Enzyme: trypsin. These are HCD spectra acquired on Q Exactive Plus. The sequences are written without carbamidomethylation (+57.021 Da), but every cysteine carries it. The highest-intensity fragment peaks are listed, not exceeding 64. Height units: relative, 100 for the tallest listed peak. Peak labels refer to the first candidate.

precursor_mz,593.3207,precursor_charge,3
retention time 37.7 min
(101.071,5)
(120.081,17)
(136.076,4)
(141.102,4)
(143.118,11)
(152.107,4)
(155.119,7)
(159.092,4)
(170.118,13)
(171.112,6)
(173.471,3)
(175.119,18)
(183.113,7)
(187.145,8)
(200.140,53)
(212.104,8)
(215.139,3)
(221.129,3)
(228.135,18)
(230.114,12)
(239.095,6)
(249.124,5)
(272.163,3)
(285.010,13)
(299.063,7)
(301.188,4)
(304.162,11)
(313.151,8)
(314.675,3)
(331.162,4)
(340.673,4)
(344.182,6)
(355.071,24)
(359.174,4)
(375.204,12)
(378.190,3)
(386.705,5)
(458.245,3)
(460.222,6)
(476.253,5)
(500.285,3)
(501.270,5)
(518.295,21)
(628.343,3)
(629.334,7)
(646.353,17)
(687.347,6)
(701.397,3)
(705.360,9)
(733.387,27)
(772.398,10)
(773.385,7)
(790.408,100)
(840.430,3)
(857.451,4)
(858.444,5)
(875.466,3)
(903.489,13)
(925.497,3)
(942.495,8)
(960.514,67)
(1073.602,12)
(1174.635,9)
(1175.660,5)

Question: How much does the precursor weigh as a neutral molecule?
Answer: From (m/z − 1.00728) × 3 we get 1776.940 Da.

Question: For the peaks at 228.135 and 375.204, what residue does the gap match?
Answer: Difference 147.069, in line with phenylalanine (F) (residue mass 147.068).

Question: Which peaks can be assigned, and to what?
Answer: 101.071 = imm Q | 120.081 = imm F | 143.118 = int. LG-CO | 171.112 = int. LG | 175.119 = y1 | 187.145 = int. TL-CO | 200.140 = a2 | 212.104 = int. TQ-H2O | 215.139 = int. TL | 221.129 = int. FT-CO | 228.135 = b2 | 230.114 = int. TQ | 249.124 = int. FT | 272.163 = int. TLG | 304.162 = y2 | 313.151 = int. TQT-H2O | 314.675 = y4-H2O^2 | 331.162 = int. TQT | 344.182 = int. K(hib)E | 375.204 = b3 | 386.705 = y6-H2O^2 | 458.245 = b4-H2O | 476.253 = b4 | 500.285 = y3-H2O | 501.270 = y3-NH3 | 518.295 = y3 | 628.343 = y4-H2O | 646.353 = y4 | 687.347 = b6-H2O | 705.360 = b6 | 733.387 = y5 | 772.398 = y6-H2O | 773.385 = y6-NH3 | 790.408 = y6 | 857.451 = b8-H2O | 858.444 = b8-NH3 | 875.466 = b8 | 903.489 = y7 | 942.495 = y8-H2O | 960.514 = y8 | 1073.602 = y9

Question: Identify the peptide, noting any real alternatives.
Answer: NLFTQTLGLGSQK(hib)ER (good, 90%)

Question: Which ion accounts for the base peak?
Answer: At m/z 790.408: y6, corresponding to the last 6 residues (GSQKER), charge 1+.

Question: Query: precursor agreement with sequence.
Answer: Theoretical m/z 593.3196; mass error +1.8 ppm.

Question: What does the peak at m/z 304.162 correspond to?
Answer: At m/z 304.162 the ion is y2, which denotes the last 2 residues (ER), charge 1+.

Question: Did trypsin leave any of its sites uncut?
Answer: Zero missed sites.